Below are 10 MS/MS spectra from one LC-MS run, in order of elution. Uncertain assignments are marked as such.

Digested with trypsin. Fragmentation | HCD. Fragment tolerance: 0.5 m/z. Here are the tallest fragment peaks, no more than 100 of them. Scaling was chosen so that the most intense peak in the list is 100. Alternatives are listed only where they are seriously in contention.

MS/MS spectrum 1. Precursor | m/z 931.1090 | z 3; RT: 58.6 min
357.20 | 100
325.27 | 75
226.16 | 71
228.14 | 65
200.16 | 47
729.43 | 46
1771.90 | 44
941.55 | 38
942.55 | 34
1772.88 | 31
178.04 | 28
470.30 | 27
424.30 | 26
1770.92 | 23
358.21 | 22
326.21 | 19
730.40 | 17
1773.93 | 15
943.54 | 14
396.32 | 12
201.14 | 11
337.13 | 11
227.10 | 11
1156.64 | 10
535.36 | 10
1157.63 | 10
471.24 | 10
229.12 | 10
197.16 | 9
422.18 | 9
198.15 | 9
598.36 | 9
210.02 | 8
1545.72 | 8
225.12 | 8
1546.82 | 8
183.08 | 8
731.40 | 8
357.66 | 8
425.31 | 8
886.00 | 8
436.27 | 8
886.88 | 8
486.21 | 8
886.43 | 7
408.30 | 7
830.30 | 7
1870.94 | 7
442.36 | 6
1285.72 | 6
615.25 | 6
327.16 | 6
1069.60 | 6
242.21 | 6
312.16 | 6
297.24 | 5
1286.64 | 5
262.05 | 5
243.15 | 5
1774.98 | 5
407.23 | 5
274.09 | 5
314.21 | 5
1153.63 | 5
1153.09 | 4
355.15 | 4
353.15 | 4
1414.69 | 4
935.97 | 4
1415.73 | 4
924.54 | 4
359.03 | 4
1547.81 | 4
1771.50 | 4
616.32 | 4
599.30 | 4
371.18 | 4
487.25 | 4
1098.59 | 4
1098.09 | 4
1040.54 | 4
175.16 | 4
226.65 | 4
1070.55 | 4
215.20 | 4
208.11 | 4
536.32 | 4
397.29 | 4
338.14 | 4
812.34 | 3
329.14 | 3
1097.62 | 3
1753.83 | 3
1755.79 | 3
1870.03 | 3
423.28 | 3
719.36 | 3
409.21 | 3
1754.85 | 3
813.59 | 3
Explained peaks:
175.16 → y1
200.16 → a2
228.14 → b2
357.20 → b3
422.18 → y3
423.28 → y3 M+1
442.36 → a4
470.30 → b4
471.24 → b4 M+1
535.36 → y4
536.32 → y4 M+1
598.36 → b5
599.30 → b5 M+1
729.43 → y6
730.40 → y6 M+1
886.00 → y15^2
941.55 → y8
1069.60 → y9
1070.55 → y9 M+1
1097.62 → y19^2
1156.64 → y10
1285.72 → y11
1286.64 → y11 M+1
1414.69 → y12
1415.73 → y12 M+1
1545.72 → y13
1546.82 → y13 M+1
1753.83 → y15-17
1754.85 → y15-17 M+1
1770.92 → y15
1870.03 → y16
Shortlist: {"[Carbamidomethyl]-VAELQPQVVPQMEESQPDGHLC[Carbamidomethyl]SR": "75%"}
Observed mass: 2790.305 Da

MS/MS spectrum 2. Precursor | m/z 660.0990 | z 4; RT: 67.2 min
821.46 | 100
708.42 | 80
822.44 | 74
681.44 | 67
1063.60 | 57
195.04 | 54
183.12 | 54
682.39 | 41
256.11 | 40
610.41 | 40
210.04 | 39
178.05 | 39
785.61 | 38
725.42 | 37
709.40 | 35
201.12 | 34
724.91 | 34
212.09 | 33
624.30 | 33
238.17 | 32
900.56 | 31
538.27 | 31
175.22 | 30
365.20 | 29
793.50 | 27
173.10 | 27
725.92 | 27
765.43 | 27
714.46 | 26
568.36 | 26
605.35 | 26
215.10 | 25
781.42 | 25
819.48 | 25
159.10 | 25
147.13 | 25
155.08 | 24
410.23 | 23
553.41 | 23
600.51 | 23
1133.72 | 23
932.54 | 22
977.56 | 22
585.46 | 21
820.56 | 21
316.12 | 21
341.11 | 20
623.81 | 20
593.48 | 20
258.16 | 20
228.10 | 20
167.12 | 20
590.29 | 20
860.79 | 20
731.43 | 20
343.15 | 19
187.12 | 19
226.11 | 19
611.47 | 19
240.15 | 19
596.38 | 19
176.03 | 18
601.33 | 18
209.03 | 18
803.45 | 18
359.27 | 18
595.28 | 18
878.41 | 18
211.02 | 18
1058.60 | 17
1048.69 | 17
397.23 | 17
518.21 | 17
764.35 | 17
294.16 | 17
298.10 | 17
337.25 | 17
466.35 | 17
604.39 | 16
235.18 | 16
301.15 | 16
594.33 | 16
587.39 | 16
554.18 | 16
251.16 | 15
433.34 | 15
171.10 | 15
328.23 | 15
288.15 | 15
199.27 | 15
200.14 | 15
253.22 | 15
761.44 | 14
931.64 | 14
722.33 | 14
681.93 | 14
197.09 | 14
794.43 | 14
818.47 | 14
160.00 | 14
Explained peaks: no assignments
Shortlist: unidentified
Observed mass: 2636.367 Da

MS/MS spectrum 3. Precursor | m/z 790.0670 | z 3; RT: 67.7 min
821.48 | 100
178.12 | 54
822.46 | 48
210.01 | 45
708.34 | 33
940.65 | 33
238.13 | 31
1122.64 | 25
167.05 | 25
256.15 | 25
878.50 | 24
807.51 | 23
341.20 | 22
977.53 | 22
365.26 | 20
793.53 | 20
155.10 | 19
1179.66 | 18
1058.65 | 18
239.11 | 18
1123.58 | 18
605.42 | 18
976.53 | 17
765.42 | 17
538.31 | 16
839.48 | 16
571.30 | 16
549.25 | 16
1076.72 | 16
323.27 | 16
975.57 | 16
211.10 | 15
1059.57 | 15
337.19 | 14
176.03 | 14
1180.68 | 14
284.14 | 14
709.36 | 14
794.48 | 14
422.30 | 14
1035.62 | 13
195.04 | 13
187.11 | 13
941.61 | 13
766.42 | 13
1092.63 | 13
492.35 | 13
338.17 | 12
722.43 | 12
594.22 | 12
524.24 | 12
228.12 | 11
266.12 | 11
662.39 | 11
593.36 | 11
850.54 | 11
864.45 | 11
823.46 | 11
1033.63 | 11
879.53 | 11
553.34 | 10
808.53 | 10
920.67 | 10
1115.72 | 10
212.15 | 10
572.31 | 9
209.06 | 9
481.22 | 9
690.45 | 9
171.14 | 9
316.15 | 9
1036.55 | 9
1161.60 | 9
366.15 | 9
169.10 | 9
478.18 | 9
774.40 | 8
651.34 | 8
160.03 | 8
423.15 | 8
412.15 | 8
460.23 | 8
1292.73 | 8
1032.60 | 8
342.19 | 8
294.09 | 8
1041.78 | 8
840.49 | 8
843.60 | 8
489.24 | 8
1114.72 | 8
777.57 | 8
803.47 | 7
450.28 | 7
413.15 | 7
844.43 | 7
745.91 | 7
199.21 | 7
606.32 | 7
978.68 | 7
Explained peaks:
171.14 → b2
228.12 → b3
337.19 → a4
341.20 → y2
365.26 → b4
412.15 → y3
450.28 → a5
489.24 → y8^2
549.25 → y4
593.36 → b6
662.39 → y5
708.34 → b7
709.36 → b7 M+1
774.40 → y14^2
777.57 → y6
803.47 → b8-18
821.48 → b8
822.46 → b8 M+1
864.45 → y7
975.57 → b10
977.53 → y8
978.68 → y8 M+1
1092.63 → y9
1161.60 → y10-18
1179.66 → y10
1180.68 → y10 M+1
1292.73 → y11
Shortlist: {"AVGHLDDLPGTLSDLSDLHAH[Carbamidomethyl]K": "40%", "AVGHLDDLPGTLSDLSDLH[Carbamidomethyl]AHK": "25%"}
The doubt is over which residue is modified.
Observed mass: 2367.179 Da

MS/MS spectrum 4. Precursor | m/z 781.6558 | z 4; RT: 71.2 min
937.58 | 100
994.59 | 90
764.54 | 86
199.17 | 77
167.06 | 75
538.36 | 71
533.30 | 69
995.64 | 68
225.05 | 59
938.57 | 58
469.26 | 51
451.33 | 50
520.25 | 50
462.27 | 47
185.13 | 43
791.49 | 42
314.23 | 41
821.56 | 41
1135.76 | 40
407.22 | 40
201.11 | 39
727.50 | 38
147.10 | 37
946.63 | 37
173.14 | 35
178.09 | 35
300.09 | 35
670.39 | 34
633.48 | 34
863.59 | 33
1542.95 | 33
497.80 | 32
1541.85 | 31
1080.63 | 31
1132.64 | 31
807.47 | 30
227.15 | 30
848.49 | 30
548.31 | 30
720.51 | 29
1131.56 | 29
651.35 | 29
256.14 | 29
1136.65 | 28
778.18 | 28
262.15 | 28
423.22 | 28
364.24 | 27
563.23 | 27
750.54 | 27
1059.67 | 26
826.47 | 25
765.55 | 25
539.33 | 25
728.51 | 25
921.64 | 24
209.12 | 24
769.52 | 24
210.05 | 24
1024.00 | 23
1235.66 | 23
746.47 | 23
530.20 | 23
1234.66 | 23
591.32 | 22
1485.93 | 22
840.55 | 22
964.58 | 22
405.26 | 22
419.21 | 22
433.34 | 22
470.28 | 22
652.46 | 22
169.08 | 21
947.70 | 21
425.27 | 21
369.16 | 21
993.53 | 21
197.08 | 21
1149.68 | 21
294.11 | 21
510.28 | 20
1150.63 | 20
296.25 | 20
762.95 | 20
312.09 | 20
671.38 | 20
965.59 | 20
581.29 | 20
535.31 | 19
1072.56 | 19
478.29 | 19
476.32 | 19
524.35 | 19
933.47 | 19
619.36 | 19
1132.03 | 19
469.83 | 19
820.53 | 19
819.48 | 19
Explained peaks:
147.10 → y1
199.17 → a2
227.15 → b2
262.15 → y2
296.25 → b3-18
314.23 → b3
364.24 → y6^2
433.34 → b4-18
451.33 → b4
462.27 → y4
497.80 → y9^2
533.30 → y5
538.36 → b5
539.33 → b5 M+1
548.31 → y10^2
651.35 → b6
727.50 → y6
746.47 → b7-18
764.54 → b7
765.55 → b7 M+1
826.47 → y7
863.59 → b8
937.58 → y25^3
946.63 → b9-18
947.70 → b9-18 M+1
964.58 → b9
993.53 → b27^3
994.59 → y9
995.64 → y9 M+1
1024.00 → y18^2
1059.67 → b10-18
1080.63 → y19^2
1149.68 → b21^2
1541.85 → y14
1542.95 → y14 M+1
Shortlist: {"LLSHSLLVTLAC[Carbamidomethyl]HHPSDFTPAVH[Carbamidomethyl]ASLDK": "80%"}
Observed mass: 3122.594 Da

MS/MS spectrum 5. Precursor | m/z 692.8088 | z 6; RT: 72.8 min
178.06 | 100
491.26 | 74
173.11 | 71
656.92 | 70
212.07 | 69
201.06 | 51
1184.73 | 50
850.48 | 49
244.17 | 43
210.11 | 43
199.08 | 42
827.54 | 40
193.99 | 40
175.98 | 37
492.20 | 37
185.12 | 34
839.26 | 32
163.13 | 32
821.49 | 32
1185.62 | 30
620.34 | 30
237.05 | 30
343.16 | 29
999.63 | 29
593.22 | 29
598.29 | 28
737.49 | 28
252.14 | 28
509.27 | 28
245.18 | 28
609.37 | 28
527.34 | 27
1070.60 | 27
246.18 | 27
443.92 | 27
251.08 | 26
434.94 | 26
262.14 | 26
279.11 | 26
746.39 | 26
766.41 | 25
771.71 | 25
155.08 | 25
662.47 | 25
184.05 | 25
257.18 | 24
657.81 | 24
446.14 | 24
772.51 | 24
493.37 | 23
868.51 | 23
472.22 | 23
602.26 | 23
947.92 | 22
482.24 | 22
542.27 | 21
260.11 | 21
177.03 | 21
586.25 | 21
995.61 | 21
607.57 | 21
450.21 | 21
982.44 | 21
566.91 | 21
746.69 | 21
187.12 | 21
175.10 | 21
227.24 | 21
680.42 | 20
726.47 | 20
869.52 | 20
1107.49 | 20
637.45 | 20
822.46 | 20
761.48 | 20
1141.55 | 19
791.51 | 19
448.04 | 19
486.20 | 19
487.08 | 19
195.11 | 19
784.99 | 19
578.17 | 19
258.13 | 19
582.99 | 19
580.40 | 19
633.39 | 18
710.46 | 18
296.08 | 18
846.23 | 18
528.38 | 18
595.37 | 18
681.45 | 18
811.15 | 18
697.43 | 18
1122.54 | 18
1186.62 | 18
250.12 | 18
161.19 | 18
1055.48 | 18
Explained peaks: no assignments
Shortlist: unknown
Observed mass: 4150.809 Da

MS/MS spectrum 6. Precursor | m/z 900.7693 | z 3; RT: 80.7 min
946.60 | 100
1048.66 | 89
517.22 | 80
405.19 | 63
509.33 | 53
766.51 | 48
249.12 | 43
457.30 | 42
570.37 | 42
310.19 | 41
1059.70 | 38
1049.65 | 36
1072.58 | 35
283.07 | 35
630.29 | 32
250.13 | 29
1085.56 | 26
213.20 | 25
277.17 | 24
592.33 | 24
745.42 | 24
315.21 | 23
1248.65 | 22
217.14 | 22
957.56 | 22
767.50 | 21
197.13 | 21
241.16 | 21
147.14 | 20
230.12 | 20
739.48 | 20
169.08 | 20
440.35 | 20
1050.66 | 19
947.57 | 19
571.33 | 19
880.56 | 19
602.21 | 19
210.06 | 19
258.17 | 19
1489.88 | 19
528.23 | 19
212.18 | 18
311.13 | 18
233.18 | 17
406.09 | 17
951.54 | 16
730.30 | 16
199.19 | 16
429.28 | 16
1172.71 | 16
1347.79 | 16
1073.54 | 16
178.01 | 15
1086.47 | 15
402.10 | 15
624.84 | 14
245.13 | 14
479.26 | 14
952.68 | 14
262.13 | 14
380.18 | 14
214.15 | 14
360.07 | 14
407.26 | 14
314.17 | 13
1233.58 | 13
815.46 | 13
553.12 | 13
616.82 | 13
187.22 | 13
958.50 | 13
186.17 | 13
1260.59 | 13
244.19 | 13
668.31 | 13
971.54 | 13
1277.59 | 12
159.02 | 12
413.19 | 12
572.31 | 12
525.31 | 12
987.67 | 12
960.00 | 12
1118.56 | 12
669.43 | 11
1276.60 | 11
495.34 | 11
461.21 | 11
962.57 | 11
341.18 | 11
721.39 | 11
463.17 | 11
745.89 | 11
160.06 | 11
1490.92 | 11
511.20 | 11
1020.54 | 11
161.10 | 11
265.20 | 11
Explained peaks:
147.14 → y1
230.12 → a2
258.17 → b2
310.19 → y2
405.19 → b3
406.09 → b3 M+1
457.30 → y3
479.26 → b8^2
570.37 → y4
669.43 → y5
745.42 → b6 or b13^2
766.51 → y6
767.50 → y6 M+1
880.56 → y7
951.54 → y8
957.56 → b8
958.50 → b8 M+1
1048.66 → y9
1049.65 → y9 M+1
1072.58 → b9
1073.54 → b9 M+1
1276.60 → b11
1277.59 → b22^2
Shortlist: {"C[Carbamidomethyl]PFPSRPDN[Deamidated]GFVNYPANPVLFYK": "95%"}
Mods: carbamidomethylation on C1 and deamidation on N9
Observed mass: 2699.286 Da

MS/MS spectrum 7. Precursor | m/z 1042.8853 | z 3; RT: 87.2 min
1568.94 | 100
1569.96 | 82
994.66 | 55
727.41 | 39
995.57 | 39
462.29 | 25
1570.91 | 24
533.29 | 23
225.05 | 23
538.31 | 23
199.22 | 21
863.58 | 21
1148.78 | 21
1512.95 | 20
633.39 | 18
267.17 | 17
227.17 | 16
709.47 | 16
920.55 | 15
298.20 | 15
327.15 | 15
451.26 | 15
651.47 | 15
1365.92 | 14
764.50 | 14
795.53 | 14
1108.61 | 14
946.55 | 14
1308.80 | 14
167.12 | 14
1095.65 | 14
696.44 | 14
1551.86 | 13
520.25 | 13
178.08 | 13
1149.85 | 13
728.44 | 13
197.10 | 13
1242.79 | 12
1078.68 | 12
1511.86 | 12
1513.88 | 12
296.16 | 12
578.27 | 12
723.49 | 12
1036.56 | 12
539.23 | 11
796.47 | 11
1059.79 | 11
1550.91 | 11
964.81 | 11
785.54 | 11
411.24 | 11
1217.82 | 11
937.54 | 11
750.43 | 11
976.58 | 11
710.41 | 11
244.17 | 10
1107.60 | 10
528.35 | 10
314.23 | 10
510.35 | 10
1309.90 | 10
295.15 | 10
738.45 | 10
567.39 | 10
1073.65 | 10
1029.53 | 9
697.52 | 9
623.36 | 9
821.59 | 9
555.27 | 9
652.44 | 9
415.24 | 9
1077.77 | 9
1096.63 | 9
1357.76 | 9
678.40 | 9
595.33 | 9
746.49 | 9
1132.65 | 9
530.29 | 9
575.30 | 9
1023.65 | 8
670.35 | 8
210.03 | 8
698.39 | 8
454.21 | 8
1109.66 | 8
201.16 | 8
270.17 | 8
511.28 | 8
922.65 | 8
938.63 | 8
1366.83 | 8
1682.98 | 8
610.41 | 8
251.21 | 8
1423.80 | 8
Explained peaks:
199.22 → a2
227.17 → b2
244.17 → y2-18
267.17 → y5^2
314.23 → b3
451.26 → b4
462.29 → y4
510.35 → a5
533.29 → y5
538.31 → b5
633.39 → b6-18
651.47 → b6
723.49 → b13^2
727.41 → y6
728.44 → y6 M+1
746.49 → b7-18
764.50 → b7
863.58 → b8
976.58 → y9-18
994.66 → y9
995.57 → y9 M+1
1077.77 → b10
1095.65 → y10
1096.63 → y10 M+1
1132.65 → y20^2
1148.78 → b11
1149.85 → b11 M+1
1242.79 → y11
1308.80 → b12
1309.90 → b12 M+1
1357.76 → y12
1568.94 → y14
1569.96 → y14 M+1
Shortlist: {"LLSHSLLVTLAC[Carbamidomethyl]HLPNDFTPAVH[Carbamidomethyl]ASLDK": "75%"}
Observed mass: 3125.634 Da

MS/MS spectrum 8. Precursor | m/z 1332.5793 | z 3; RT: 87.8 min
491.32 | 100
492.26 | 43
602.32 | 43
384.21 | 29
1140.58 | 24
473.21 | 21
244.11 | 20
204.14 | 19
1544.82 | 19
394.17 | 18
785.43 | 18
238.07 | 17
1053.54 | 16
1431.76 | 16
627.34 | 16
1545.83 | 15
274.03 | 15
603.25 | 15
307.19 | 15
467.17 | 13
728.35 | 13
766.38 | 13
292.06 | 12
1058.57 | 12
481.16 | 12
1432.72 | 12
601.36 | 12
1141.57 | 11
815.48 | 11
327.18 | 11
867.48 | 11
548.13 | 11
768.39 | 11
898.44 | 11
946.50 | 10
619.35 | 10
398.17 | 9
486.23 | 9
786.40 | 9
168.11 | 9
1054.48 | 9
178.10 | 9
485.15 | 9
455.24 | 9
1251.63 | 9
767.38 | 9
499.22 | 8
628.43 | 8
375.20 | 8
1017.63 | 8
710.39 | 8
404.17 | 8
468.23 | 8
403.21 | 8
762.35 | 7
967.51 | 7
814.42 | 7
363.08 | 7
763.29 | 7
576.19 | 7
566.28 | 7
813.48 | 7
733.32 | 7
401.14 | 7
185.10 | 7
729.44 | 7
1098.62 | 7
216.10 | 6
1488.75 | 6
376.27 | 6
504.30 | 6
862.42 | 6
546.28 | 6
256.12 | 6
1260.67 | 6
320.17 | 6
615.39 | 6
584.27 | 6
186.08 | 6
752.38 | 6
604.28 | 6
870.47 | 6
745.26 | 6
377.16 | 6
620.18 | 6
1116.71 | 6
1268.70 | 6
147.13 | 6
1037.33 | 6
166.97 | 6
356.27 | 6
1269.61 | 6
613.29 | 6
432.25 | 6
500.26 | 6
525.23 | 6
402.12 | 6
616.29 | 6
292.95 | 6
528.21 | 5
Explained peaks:
147.13 → y1
216.10 → a2
244.11 → b2
307.19 → y2
394.17 → y3
473.21 → y4-18
491.32 → y4
492.26 → y4 M+1
499.22 → b5
601.36 → y5-18
602.32 → y5-17
603.25 → y5-17 M+1
619.35 → y5
627.34 → b6
628.43 → b6 M+1
710.39 → b7-18
728.35 → b7
729.44 → b7 M+1
766.38 → y6
768.39 → b8-17
785.43 → b8
786.40 → b8 M+1
867.48 → y7
870.47 → a9
898.44 → b9
1017.63 → b19^2
1053.54 → y9
1054.48 → y9 M+1
1058.57 → b10
1140.58 → y10
1141.57 → y10 M+1
1251.63 → y11-17
1260.67 → b12
1268.70 → y11
1269.61 → y11 M+1
1431.76 → y12
1432.72 → y12 M+1
1488.75 → b14
1544.82 → y13
Shortlist: {"[Carbamidomethyl]-ADPSAQTGIC[Carbamidomethyl]MAVEGDNC[Carbamidomethyl]VFDGVIYQSGETFQPSC[Carbamidomethyl]K": "70%"}
Observed mass: 3994.716 Da

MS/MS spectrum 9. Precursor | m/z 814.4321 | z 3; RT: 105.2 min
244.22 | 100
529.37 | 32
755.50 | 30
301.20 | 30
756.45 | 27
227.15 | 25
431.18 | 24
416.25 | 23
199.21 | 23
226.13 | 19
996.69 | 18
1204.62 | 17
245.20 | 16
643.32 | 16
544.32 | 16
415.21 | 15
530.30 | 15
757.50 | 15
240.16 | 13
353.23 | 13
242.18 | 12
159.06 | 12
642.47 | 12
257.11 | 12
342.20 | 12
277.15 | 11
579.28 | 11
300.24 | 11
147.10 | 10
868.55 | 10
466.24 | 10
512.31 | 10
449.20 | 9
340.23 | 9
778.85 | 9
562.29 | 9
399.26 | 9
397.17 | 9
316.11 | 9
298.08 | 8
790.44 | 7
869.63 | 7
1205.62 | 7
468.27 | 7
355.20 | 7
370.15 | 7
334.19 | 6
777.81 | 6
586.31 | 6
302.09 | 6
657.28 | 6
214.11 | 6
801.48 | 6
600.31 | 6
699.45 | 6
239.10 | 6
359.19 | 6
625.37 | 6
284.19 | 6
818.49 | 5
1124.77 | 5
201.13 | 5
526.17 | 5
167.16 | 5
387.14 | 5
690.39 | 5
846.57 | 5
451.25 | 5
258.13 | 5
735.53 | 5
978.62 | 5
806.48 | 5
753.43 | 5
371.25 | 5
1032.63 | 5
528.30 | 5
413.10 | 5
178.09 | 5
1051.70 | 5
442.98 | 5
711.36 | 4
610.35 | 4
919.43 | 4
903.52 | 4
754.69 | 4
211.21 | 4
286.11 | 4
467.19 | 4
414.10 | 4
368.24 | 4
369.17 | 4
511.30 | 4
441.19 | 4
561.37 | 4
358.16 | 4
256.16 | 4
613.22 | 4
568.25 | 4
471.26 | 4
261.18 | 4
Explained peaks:
147.10 → y1
226.13 → y2-18
227.15 → y2-17
244.22 → y2
284.19 → b2
342.20 → y3-17
359.19 → y3
399.26 → b3
416.25 → y4
512.31 → y5-17
528.30 → b4
529.37 → y5
530.30 → y5 M+1
642.47 → y6
657.28 → b5
755.50 → y7
868.55 → y8
869.63 → y8 M+1
903.52 → b7
978.62 → y9-18
996.69 → y9
1032.63 → b8
1124.77 → y10
1204.62 → b10
1205.62 → b10 M+1
Shortlist: {"[Carbamidomethyl]-ILDEEVFEGDIQQLLIIGDPK": "60%"}
Observed mass: 2440.274 Da

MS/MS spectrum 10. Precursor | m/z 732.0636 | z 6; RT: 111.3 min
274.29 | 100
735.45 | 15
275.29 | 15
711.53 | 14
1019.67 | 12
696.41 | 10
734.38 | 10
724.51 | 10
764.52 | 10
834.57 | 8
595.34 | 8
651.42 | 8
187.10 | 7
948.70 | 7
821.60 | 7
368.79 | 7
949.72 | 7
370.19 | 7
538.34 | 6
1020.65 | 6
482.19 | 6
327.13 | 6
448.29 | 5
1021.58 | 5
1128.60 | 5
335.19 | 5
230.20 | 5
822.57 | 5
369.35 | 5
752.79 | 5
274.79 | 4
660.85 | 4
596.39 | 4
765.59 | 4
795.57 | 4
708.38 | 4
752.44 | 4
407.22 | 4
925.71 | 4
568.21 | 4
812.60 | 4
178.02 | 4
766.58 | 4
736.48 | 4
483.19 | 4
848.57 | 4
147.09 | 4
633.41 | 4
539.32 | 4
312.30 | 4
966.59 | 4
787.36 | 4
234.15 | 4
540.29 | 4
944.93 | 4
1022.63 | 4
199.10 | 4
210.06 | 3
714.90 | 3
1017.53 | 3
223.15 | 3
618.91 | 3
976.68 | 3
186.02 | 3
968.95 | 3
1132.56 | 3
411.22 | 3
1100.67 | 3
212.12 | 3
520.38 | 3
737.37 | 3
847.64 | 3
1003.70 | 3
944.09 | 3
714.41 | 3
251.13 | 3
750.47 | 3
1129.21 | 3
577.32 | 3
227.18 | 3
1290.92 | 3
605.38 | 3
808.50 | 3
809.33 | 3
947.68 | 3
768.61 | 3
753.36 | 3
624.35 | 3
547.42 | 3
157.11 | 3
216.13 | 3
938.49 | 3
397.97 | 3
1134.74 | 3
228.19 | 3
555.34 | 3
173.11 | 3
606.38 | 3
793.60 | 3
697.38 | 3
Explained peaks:
147.09 → y1
227.18 → b2
234.15 → y2
274.29 → y5^2
335.19 → y3
448.29 → y4
547.42 → y5
577.32 → b5-18
595.34 → b5
708.38 → b6
735.45 → y7
736.48 → y7 M+1
821.60 → b7
822.57 → b7 M+1
834.57 → y8
1019.67 → y10
1020.65 → y10 M+1
1134.74 → b10
Shortlist: {"LLSH[Carbamidomethyl]SLLVTLAC[Carbamidomethyl]HLPNDFTPAVHASLDKFLANVSTVLTSK": "45%", "[Carbamidomethyl]-LLSHSLLVTLAC[Carbamidomethyl]HLPNDFTPAVHASLDKFLANVSTVLTSK": "20%"}
The doubt is over which residue is modified.
Observed mass: 4386.338 Da